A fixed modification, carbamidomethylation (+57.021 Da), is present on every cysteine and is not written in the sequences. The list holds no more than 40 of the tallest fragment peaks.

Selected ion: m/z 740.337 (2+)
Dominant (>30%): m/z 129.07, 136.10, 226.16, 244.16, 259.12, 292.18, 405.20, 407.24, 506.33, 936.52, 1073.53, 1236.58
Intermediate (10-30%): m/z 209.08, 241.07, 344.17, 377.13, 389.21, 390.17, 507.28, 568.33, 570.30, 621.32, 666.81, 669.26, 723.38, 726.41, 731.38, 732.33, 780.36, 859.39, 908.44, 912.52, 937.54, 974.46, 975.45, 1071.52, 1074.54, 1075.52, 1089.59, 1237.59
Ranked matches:
  DKYVDQYYKEE | 99%
PTMs: none
Monoisotopic mass: 1478.6565 Da
Matched intensity: 50%
Protein: A-type ATP synthase subunit B (atpB, A9A2Q9)
Location: 451-461
Neutral mass: 1478.659 Da
Order taken from the database: D1-K2, Q6-Y7, K9-E10
Explained peaks: {"immonium Y": 136.10, "b2-H2O": 226.16, "b2": 244.16, "y2-H2O": 259.12, "b3-H2O": 389.21, "y3": 405.20, "b3": 407.24, "b4": 506.33, "b4 isotope": 507.28, "y4": 568.33, "b5": 621.32, "b10 2+": 666.81, "y6": 859.39, "b7": 912.52, "y7": 974.46, "y8": 1073.53, "y9": 1236.58, "y9 isotope": 1237.59}

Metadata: Sample organism: Nitrosopumilus maritimus SCM1. Recorded for this sample: strain: SCM1; material: whole cells; medium: trace metal clean medium with 1 mM ammonia. The peptides come from proteins digested with trypsin. Mass spectrometer used: Orbitrap Fusion. Expect fragment mass errors of up to 0.5 m/z.